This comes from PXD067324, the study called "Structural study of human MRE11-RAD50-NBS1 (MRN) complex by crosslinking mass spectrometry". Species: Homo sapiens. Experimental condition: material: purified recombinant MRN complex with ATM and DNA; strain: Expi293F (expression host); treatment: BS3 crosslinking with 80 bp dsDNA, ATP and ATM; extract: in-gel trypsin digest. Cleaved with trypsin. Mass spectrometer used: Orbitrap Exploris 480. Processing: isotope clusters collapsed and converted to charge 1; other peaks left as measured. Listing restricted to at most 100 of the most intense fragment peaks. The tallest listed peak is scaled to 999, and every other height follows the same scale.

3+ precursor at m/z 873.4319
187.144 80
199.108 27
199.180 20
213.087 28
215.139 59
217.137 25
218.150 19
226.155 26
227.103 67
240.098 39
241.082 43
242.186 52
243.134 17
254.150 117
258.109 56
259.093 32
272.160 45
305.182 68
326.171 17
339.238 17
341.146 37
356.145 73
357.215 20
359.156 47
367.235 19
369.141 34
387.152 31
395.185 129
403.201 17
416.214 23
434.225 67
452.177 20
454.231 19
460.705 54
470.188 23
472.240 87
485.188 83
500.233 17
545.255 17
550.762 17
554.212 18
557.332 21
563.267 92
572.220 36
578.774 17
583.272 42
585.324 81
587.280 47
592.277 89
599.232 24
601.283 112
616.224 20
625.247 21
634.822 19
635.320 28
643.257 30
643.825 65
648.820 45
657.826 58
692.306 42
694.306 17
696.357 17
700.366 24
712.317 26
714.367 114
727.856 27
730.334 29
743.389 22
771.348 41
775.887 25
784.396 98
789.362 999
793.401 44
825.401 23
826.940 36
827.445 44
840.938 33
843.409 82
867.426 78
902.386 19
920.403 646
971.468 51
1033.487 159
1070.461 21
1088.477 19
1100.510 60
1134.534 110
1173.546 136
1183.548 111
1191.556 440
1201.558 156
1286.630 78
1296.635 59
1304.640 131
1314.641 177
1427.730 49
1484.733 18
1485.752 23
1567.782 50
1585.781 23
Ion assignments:
218.150 y2
305.182 y3
434.225 y4
563.267 y5
692.306 y6
789.362 y7
395.185 y7++
920.403 y8
460.705 y8++
1033.487 y9
1134.534 y10
1191.556 y11
1304.640 y12
242.186 b2
357.215 b3
472.240 b4
585.324 b5
714.367 b6
843.409 b7
971.468 b8
1100.510 b9
550.762 b9++
1201.558 b10
601.283 b10++
1314.641 b11
657.826 b11++
1427.730 b12
793.401 b14++
416.214 y4-H2O
545.255 y5-H2O
771.348 y7-H2O
902.386 y8-H2O
1173.546 y11-H2O
587.280 y11-H2O++
1286.630 y12-H2O
700.366 y13-H2O++
454.231 b4-H2O
696.357 b6-H2O
825.401 b7-H2O
1183.548 b10-H2O
592.277 b10-H2O++
1296.635 b11-H2O
648.820 b11-H2O++
1567.782 b14-H2O
784.396 b14-H2O++
840.938 b15-H2O++
557.332 a5
867.426 precursor-H2O+++
187.144 internal TL-CO
199.108 internal PE-CO
215.139 internal TL
227.103 internal PE
240.098 internal EQ-H2O
241.082 internal EE-H2O
243.134 internal IE
254.150 internal LGT-H2O
258.109 internal EQ
259.093 internal EE
272.160 internal LGT
356.145 internal PEE
359.156 internal KN[Deamidated]D
369.141 internal EEQ-H2O
387.152 internal EEQ
403.201 internal GTIM
485.188 internal PEEE
500.233 internal IEEQ
572.220 internal PEEES
643.257 internal PEEESA
Peptide: LKN[Deamidated]DIEEQETLLGTIMPEEESAK
Match confidence: 0.99
Backbone bonds with an ion: 20 of 22 | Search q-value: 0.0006 | Species: Homo sapiens